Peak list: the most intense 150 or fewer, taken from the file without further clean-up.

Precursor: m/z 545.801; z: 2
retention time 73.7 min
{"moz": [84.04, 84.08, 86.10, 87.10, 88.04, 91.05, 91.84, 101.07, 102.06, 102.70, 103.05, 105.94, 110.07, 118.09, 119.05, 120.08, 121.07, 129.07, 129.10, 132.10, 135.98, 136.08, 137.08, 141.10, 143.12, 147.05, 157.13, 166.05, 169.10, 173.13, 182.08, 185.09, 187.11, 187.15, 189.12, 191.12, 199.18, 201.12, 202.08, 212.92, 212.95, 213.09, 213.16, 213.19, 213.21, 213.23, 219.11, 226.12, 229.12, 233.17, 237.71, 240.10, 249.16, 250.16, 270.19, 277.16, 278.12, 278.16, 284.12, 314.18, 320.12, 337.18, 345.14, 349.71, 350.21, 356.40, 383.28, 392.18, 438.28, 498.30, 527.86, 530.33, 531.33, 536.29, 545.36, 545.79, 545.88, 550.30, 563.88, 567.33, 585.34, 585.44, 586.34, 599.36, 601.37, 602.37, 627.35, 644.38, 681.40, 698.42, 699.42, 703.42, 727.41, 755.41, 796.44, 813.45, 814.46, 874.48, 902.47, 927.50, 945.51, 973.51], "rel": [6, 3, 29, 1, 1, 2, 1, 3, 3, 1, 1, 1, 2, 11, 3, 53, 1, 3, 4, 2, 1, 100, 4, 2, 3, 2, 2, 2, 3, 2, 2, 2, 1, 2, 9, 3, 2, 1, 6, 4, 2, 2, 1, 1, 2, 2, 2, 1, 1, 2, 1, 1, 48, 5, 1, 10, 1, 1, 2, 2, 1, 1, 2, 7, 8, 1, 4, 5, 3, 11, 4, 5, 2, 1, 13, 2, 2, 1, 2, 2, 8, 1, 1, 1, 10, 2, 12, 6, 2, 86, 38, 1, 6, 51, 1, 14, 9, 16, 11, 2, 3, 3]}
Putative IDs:
1. RLLDEQFAV (0.99)
PTMs: none
Monoisotopic mass: 1089.5819 Da
Backbone bonds with an ion: 7 of 8
Protein: Huntingtin-interacting protein 1-related protein (HIP1R, O75146)
Residues: 615-623
Species: Homo sapiens
Measured neutral mass: 1089.587 Da
Residues whose order the peaks leave open: R1-L2
Fragment matches: y1+ (118.09), y2+ (189.12), b2+ (270.19), b3+ (383.28), b4+ (498.30), b5+ (627.35), b5++ (314.18), b6+ (755.41), b7+ (902.47), b8+ (973.51), a6+ (727.41), a7+ (874.48), imm(E-H2O) (84.04), imm(L/I) (86.10), imm(Q) (101.07), imm(E) (102.06), imm(F) (120.08), imm(L/I) isotope (87.10)

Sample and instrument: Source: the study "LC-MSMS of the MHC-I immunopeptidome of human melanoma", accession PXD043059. The sample under study is from Homo sapiens. Experimental condition: extract: MHC class I immunoprecipitated peptides. These are peptides measured without any protease digest. Data acquired on orbitrap.